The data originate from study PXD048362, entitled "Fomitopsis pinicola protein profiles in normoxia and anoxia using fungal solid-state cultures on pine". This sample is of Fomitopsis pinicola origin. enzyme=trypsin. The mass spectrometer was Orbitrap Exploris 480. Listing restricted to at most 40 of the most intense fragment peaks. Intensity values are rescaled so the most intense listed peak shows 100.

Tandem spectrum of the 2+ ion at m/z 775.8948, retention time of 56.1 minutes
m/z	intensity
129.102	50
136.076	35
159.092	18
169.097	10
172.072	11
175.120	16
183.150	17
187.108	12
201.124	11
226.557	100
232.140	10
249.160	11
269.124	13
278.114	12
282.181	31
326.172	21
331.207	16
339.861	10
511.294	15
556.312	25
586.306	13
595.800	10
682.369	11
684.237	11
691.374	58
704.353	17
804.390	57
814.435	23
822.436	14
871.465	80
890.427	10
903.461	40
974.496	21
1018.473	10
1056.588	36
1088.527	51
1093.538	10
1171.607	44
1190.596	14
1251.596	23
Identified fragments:
* 175.120 = y1
* 232.140 = y2
* 331.207 = y3
* 804.390 = y7
* 903.461 = y8
* 974.496 = y9
* 1088.527 = y10
* 1251.596 = y11
* 187.108 = b2
* 169.097 = b2-H2O
* 282.181 = b3-H2O
* 136.076 = Y immonium
Best match: VSLYNAVTEQDVGR 99%
Modified residues: none | Calculated mass: 1549.7736 Da | Precursor mass error: +0.9 ppm | Explained intensity: 32% | Neutral mass: 1549.775 Da | Residues whose order the peaks leave open: V1-S2, T8-D11